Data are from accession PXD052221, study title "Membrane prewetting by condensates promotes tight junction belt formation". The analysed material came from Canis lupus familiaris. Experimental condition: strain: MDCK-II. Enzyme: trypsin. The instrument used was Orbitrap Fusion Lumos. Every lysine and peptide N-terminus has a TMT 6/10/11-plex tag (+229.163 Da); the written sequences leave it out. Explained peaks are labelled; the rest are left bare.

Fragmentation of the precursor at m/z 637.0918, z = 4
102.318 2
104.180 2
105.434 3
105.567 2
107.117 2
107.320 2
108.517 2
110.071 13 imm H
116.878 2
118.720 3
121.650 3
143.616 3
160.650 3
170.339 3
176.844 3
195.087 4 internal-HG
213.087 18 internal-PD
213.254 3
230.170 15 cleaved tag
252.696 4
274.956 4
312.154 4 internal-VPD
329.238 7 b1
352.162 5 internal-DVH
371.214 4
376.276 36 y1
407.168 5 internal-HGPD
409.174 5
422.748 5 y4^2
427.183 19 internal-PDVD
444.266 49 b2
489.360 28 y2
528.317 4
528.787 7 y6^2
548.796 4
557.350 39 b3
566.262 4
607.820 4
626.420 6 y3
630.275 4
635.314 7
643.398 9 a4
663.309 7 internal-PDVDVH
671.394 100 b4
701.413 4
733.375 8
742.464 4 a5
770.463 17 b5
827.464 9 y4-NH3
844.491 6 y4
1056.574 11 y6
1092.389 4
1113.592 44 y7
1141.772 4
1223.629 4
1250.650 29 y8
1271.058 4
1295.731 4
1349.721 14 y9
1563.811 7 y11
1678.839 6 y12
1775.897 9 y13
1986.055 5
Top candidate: VDINVPDVDVHGPDW[Dioxidation]HLK
Probability: 90%
Mods: dioxidation on W15
Precursor error: +0.1 ppm
Intensity explained: 82%
Cleavages seen: 15 of 17
Order not shown by the fragments: V8-D9, P13-D14